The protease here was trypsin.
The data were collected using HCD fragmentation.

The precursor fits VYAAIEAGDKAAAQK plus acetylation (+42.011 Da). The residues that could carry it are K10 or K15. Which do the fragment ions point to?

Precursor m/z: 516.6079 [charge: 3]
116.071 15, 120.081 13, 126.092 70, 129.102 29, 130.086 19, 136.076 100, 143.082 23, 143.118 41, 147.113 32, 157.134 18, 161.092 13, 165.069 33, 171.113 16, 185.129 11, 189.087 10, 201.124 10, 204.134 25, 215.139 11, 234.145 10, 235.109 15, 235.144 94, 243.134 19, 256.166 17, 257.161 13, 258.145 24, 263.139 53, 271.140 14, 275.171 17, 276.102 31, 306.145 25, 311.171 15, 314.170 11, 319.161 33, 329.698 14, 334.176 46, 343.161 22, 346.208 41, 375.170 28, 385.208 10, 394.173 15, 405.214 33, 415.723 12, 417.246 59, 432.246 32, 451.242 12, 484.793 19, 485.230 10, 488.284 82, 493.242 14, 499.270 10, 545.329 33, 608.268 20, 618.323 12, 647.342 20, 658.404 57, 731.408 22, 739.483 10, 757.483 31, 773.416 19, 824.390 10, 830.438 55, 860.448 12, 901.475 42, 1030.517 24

Localization to K10 is in line with y3 at 346.208, y4 at 417.246 and y5 at 488.284; localization to K15 is not. K10 carries the modification: VYAAIEAGDK[+42.0106]AAAQK.

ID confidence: 0.90
Peak identities: 147.113: y1, 275.171: y2, 346.208: y3, 417.246: y4, 488.284: y5, 329.698: y6²⁺, 773.416: y7, 830.438: y8, 415.723: y8²⁺, 901.475: y9, 451.242: y9²⁺, 1030.517: y10, 263.139: b2, 334.176: b3, 405.214: b4, 647.342: b6, 129.102: y1-H2O, 130.086: y1-NH3, 257.161: y2-H2O, 258.145: y2-NH3, 235.144: a2, 143.082: int(AA), 157.134: int(AI-CO), 185.129: int(AI), 215.139: int(IE-CO), 235.109: int(YA), 243.134: int(IE), 256.166: int(AAI), 271.140: int(AAQ), 306.145: int(YAA), 314.170: int(AIE), 343.161: int(GDK[+42.0106]), 385.208: int(AAIE), 126.092: Imm-K(ac)-NH3, 136.076: Imm-Y, 143.118: Imm-K(ac)